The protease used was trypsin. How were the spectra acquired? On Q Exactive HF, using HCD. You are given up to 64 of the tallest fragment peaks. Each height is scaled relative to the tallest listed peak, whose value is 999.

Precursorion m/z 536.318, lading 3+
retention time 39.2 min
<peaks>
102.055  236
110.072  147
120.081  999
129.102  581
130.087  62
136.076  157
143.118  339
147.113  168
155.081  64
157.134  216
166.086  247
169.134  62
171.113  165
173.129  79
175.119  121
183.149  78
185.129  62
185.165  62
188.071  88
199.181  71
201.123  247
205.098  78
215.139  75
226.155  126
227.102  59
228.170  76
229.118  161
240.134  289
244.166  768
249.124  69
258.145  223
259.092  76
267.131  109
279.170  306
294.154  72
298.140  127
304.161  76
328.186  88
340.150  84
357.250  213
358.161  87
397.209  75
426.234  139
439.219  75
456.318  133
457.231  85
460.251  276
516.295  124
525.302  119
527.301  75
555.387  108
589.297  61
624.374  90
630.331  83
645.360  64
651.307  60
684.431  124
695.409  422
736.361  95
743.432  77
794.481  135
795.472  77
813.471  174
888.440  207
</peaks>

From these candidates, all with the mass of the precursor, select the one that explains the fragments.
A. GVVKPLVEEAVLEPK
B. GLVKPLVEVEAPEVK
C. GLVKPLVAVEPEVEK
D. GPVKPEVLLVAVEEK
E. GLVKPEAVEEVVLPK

The answer is E. Matched fragment ions of the b and y series: 2 for A, 2 for B, 2 for C, 2 for D and 11 for E.

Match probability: 99%
Fragment matches: 147.113 y(1) +K | 244.166 y(2) +P | 357.250 y(3) +L | 456.318 y(4) +V | 555.387 y(5) +V | 684.431 y(6) +E | 813.471 y(7) +E | 171.113 b(2) +GL | 624.374 b(6) | 695.409 b(7) +A | 794.481 b(8) +V | 129.102 y(1)-H2O | 130.087 y(1)-NH3 | 226.155 y(2)-H2O | 143.118 a(2) | 298.140 PEA internal | 328.186 EVV internal | 340.150 VEE-H2O internal | 358.161 VEE internal | 397.209 PEAV internal | 426.234 KPEA internal | 457.231 VEEV internal | 102.055 Imm-E